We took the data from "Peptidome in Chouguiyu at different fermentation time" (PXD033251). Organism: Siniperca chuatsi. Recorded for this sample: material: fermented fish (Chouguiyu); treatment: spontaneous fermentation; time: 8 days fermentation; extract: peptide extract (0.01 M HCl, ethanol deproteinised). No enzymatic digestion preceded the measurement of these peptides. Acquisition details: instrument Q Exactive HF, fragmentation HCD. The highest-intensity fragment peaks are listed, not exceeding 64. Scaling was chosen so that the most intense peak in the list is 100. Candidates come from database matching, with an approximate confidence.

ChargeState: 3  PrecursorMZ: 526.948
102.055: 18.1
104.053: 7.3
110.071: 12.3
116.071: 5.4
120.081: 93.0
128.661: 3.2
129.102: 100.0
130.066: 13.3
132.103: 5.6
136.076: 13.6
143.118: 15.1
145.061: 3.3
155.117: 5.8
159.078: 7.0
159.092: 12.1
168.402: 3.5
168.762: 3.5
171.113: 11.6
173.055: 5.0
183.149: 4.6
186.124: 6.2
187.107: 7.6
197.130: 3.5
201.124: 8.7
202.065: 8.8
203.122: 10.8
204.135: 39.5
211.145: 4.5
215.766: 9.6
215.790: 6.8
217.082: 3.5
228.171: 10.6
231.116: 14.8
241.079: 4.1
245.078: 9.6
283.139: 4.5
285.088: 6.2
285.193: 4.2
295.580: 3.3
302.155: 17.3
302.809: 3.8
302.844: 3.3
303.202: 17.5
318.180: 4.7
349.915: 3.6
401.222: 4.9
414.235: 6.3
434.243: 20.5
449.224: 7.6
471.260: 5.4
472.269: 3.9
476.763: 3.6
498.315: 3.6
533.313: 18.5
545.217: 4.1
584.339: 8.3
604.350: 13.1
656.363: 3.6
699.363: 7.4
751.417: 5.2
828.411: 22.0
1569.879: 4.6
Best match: DGKIGIDEFAVMVKG - 0.99
PTMs: none | Formula: C70H115N17O22S | Calculated monoisotopic mass: 1577.8123 Da | Matched intensity: 60% | Backbone bonds with an ion: 11 of 14 | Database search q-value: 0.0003 | Precursor neutral mass: 1577.822 Da | Residues whose order the peaks leave open: D1-G2, K3-I4, K14-G15
What each peak is:
120.081  immonium F
204.135  y2
828.411  b8
434.243  y4
533.313  y5
102.055  immonium E
303.202  y3
302.155  internal-AVM
143.118  internal-IG-CO
231.116  internal-VM
604.350  y6
171.113  internal-IG
203.122  internal-VM-CO
228.171  internal-VK
245.078  internal-DE
584.339  b6
187.107  y2-NH3
449.224  internal-FAVM
699.363  b7
104.053  immonium M
414.235  b4
186.124  y2-H2O
471.260  b5
751.417  y7
173.055  b2
401.222  internal-AVMV
318.180  internal-FAV
283.139  b3-H2O
285.193  y3-H2O
217.082  internal-DE-CO
145.061  a2